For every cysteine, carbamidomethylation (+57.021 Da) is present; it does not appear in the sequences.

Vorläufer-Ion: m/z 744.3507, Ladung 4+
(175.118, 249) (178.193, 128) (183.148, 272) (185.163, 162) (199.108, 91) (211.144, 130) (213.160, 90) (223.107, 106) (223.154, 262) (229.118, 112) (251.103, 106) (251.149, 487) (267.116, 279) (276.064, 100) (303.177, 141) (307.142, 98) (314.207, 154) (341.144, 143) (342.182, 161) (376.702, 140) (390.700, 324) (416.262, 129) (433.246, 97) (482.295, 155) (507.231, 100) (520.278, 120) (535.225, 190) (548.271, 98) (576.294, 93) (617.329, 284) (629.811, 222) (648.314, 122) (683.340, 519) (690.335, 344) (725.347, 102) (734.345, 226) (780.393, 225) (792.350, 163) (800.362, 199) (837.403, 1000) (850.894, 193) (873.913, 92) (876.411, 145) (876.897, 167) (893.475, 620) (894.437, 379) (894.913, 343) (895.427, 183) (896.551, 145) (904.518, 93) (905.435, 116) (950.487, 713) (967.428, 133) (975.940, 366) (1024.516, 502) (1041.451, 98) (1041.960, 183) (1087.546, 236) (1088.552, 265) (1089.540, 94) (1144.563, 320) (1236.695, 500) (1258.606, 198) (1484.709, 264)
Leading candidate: YKVEYPIMYSTDPENGHIFNCIQR
Reliability: confident, 99%
Elemental formula: C133H196N34O40S2 | Intensity explained: 69% | Bond coverage: 18 of 23 | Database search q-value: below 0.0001 | Taxon: Homo sapiens | Precursor neutral mass: 2973.374 Da | Order not fixed by the main ion series: Y1-E4, Y9-S10, P13-E14
Peak labels:
837.403	y_6
950.487	y_7
893.475	b_7
683.340	b_5
1024.516	b_8
251.149	internal HI
975.940	y_16²⁺
690.335	y_5
390.700	b_6²⁺
1144.563	y_9
183.148	internal PI-CO
1088.552	y_8 M+1
1484.709	y_12
223.154	internal HI-CO
175.118	y_1
1087.546	y_8
734.345	y_12-NH3²⁺
780.393	b_6
629.811	y_10²⁺
800.362	y_13²⁺
1258.606	y_10
850.894	y_14²⁺
535.225	internal PENGH
1041.960	y_17²⁺ M+1
342.182	internal PIM
341.144	internal PEN
303.177	y_2
967.428	y_16-NH3²⁺
211.144	internal PI
416.262	y_3
648.314	internal PENGHI
520.278	b_4
229.118	internal VE
223.107	internal YS-CO
251.103	internal YS
1041.451	y_17²⁺
576.294	y_4

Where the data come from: The sample derives from Homo sapiens. Digestion was done with trypsin. The instrument used was Orbitrap Fusion Lumos.